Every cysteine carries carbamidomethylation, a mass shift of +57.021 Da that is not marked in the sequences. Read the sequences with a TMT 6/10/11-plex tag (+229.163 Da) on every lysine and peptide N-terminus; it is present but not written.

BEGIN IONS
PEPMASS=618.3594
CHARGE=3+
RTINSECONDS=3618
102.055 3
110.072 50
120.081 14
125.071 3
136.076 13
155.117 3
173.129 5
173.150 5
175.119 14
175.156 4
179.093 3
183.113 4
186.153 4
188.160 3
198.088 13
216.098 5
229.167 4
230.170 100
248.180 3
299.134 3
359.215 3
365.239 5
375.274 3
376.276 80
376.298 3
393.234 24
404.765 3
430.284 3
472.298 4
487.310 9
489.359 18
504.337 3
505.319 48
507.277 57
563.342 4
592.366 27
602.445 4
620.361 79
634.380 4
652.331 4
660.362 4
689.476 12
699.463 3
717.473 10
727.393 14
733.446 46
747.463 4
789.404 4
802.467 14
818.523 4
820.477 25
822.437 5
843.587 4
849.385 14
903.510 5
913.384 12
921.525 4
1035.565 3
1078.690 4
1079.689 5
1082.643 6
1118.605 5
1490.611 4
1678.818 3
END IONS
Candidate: YNILSTNTVLEK 99%
Chemical formula: C78[13C]8H143N17[15N]2O25 | Error: -8.0 ppm | Share of listed intensity explained: 68% | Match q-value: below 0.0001 | Source protein: Heterogeneous nuclear ribonucleoprotein U (hnrnpub, Q5RHQ7) | Protein positions: 442-453
Peak assignments:
imm(E)	102.055
imm(Y)	136.076
internal-TN-H2O	198.088
internal-TN	216.098
intact tag	230.170
a1	365.239
y1	376.276
b1	393.234
y2-H2O	487.310
y2	505.319
b2	507.277
a3	592.366
b3	620.361
y4-H2O	699.463
y4	717.473
b4	733.446
b5-H2O	802.467
y5	818.523
b5	820.477
b6-H2O	903.510
b6	921.525
b7	1035.565
b8-H2O	1118.605

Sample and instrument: Sample species: Danio rerio. Protease used: trypsin. Which instrument? Q Exactive.